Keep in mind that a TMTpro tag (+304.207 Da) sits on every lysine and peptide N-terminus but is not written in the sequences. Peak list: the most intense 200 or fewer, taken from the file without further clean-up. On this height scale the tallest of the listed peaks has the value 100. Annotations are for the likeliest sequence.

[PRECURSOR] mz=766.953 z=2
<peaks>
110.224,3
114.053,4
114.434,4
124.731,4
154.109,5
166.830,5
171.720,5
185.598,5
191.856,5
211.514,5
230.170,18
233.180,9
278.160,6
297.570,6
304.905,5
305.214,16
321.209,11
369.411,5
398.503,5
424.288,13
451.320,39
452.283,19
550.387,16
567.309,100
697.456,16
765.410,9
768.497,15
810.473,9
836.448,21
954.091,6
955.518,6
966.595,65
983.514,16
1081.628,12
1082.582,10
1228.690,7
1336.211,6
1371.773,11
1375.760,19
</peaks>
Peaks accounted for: 305.21 tag ion, 424.29 a1+, 451.32 y1+, 452.28 b1+, 550.39 y2+, 567.31 b2+, 697.46 y3+, 836.45 b5+, 955.52 a6+, 966.60 y6+, 983.51 b6+, 1081.63 y7+, 1082.58 b7+
Sequence: FDPTAFVK (prob. 98%)
Elemental formula: C61[13C]14H115N11[15N]4O18
Backbone bonds with an ion: 5 of 7
Protein: Centrosomal protein CCDC61 (Ccdc61, Q3UJV1)
Organism: Mus musculus
Residues whose order the peaks leave open: P3-A5

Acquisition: organism=Mus musculus. Conditions of this sample: strain: C57BL/6J; genotype: wild type; mixed in run: ages 6, 15, 24 and 30 months. Digestion enzyme: trypsin. The mass spectrometer was Orbitrap Fusion Lumos.